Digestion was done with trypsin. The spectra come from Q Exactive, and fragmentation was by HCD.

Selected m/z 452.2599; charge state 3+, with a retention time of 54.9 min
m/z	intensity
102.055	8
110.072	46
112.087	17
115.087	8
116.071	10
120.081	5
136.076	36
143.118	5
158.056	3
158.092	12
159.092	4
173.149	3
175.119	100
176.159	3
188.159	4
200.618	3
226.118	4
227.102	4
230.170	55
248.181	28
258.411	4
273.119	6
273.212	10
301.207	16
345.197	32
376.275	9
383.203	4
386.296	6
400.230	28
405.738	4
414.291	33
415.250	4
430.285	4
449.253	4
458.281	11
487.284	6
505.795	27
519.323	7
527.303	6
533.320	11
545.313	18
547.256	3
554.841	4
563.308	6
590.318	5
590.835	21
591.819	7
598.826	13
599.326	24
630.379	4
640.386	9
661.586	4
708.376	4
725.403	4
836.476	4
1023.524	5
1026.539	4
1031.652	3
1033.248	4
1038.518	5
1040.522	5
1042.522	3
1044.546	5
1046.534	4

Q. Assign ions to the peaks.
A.
- y1, 175.119
- y4^2+, 405.738
- y5^2+, 449.253
- y6^2+, 505.795
- b1, 345.197
- b2, 458.281
- b3, 545.313
- b4, 708.376
- b5^2+, 533.320
- b6^2+, 590.835
- y1-17, 158.092
- y2-17, 273.119
- y3-17, 630.379
- b3-18, 527.303
- a2, 430.285
- imm. R-17, 112.087
- imm. Y, 136.076
- cleaved tag, 230.170

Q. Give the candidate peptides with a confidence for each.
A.
1) (tmt)-DLSYK(tmt)DR - 99%